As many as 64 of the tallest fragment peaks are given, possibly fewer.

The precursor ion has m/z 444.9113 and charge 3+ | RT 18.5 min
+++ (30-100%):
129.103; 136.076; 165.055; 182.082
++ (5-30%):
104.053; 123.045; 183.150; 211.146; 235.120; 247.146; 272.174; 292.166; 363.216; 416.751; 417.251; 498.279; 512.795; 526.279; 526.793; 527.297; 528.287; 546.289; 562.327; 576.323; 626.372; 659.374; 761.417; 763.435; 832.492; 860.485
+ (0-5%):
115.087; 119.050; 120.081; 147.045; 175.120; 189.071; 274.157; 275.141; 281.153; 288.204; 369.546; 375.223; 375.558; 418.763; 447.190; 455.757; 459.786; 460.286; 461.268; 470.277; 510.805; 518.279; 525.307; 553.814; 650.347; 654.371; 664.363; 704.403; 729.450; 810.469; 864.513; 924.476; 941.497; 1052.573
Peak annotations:
ion	m/z
y_1	182.082
y_2	281.153
b_2	292.166
b_4	526.279
b_5	654.371
b_7	864.513
b_8++	498.279
b_9	1052.573
b_9++	526.793
b_10++	576.323
b_2-H2O	274.157
b_2-NH3	275.141
b_9-NH3++	518.279
int PHK	363.216
int KPIM	470.277
immonium M	104.053
immonium Y	136.076
b_9++ M+1	527.297
Shortlist:
1. KYPHKPIMGVY (secure)
Mods: none; Molecular formula: C64H97N15O14S; Calculated mass: 1331.7060 Da; Precursor error: +4.5 ppm; Cleavages seen: 7 of 10; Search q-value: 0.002; Source protein: Acetyltransferase (SAMN02745219_01243, A0A1M6ELP2); Observed mass: 1331.712 Da; Peptide ends: one end was not made by the enzyme

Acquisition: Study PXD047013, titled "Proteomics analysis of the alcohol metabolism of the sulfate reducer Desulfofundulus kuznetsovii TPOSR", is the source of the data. The sample under study is from Desulfofundulus sp. TPOSR. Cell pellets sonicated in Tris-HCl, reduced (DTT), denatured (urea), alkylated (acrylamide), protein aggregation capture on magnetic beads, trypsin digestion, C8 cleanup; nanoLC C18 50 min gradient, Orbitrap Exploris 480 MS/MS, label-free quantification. The peptides come from proteins digested with trypsin. The measurements used Orbitrap Exploris 480 as the mass spectrometer and HCD for fragmentation.